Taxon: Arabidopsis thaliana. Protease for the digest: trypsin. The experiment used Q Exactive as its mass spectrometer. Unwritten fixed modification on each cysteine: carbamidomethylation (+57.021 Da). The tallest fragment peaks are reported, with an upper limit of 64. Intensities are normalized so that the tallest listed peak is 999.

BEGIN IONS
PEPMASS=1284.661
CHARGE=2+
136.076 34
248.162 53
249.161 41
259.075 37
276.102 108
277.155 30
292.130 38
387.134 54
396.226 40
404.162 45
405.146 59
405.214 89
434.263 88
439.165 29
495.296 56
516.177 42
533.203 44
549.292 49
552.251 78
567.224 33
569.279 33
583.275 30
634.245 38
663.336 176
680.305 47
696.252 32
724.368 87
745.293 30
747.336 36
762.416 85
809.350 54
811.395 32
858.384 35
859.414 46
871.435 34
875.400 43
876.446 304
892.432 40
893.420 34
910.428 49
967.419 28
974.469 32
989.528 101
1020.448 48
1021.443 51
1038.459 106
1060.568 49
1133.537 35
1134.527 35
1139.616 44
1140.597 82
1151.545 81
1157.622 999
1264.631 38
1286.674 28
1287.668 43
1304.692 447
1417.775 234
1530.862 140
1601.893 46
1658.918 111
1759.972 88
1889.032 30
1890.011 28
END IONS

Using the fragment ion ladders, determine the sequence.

Precursor m/z = 1284.661, charge = 2+, neutral mass = 2567.307 Da.

Reading the y ions from the C-terminus, with water plus a proton (19.018) as the start:
y2 248.162: +229.144 = a gap, perhaps K + T
y4 434.263: +186.101 = a gap, perhaps S + V
y5 549.292: +115.029 = D
y6 663.336: +114.044 = N
y8 876.446: +213.110 = a gap, perhaps G + R, or N + V
y9 989.528: +113.082 = L/I
y10 1060.568: +71.040 = A
y11 1157.622: +97.054 = P
y12 1304.692: +147.070 = F
y13 1417.775: +113.083 = L/I
y14 1530.862: +113.087 = L/I
y15 1601.893: +71.031 = A
y16 1658.918: +57.025 = G
y17 1759.972: +101.054 = T
MH+ minus the last y ion: 808.34 = unidentified residues

b series from the N-terminal end, starting value H+ (1.007):
b2 277.155: +276.148 = a gap, perhaps L/I + Y
b3 405.214: +128.059 = Q
b4 552.251: +147.037 = M(+15.99)
b5 680.305: +128.054 = Q
b6 809.350: +129.045 = E
b8 967.419: +158.069 = a gap, perhaps A + S, or G + T
b9 1038.459: +71.040 = A
b10 1151.545: +113.086 = L/I
b11 1264.631: +113.086 = L/I

Together the steps give [276.148]QM(+15.99)QETGALLFPAL[213.110]ND[186.101][229.144], with each open stretch written as its mass. L is written for L/I.

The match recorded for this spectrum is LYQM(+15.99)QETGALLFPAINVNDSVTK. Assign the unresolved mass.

Gap 276.148 -> LY (276.147)
Gap 213.110 -> NV (213.111)
Gap 186.101 -> SV (186.100)
Gap 229.144 -> TK (229.143)
Its calculated mass is 2567.294 Da, and the precursor gives 2567.307.

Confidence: secure, 99%
Labelled peaks:
1157.62,y11
1304.69,y12
876.45,y8
1417.78,y13
663.34,y6
1530.86,y14
1658.92,y16
276.10,internal QM(+15.99)
1038.46,b9
989.53,y9
405.21,b3
434.26,y4
1759.97,y17
1140.60,y11-NH3
1151.55,b10
552.25,b4
405.15,internal M(+15.99)QE
495.30,internal PAINV
809.35,b6
387.13,internal M(+15.99)QE-H2O
248.16,y2
1021.44,b9-NH3
1060.57,y10
549.29,y5
1020.45,b9-H2O
680.31,b5
1601.89,y15
859.41,y8-NH3
404.16,internal QM(+15.99)Q
1139.62,y11-H2O
533.20,internal QM(+15.99)QE
1287.67,y12-NH3
249.16,a2
396.23,internal PAIN
1264.63,b11
292.13,internal YQ
1134.53,b10-NH3
1133.54,b10-H2O
136.08,immonium Y
567.22,internal YQM(+15.99)Q
277.16,b2
439.17,internal YQM(+15.99)
1286.67,y12-H2O
967.42,b8